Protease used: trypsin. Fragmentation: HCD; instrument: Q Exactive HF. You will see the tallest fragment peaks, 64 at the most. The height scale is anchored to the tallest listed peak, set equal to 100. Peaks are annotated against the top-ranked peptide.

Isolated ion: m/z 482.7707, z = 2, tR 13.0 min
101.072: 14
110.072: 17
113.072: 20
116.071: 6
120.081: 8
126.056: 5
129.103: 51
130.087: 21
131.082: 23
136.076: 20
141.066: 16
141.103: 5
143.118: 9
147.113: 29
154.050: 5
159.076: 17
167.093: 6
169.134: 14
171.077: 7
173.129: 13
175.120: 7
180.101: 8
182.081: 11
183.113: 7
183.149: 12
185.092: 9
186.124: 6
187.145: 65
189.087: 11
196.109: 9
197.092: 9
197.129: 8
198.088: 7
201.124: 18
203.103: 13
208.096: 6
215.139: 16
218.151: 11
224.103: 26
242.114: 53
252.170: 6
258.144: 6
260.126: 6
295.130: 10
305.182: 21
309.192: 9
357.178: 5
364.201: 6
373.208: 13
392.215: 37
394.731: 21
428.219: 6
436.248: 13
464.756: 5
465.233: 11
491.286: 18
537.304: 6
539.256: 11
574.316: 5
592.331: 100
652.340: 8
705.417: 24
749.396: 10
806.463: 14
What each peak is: 147.11: y1 | 218.15: y2 | 305.18: y3 | 392.22: y4 | 491.29: y5 | 592.33: y6 | 705.42: y7 | 806.46: y8 | 159.08: b2 | 260.13: b3 | 373.21: b4 | 129.10: y1-H2O | 130.09: y1-NH3 | 201.12: y2-NH3 | 574.32: y6-H2O | 394.73: y8-H2O++ | 141.07: b2-H2O | 242.11: b3-H2O | 131.08: a2 | 185.09: internal-TT-H2O | 187.15: internal-TI-CO | 197.13: internal-TI-H2O | 203.10: internal-TT | 215.14: internal-TI
Possible identities:
1. GTTITVSSAK (prob. 0.50)
2. GTTLTVSSAK (prob. 0.50)
The sequence fits with Ile and with Leu.
Neutral mass: 963.527 Da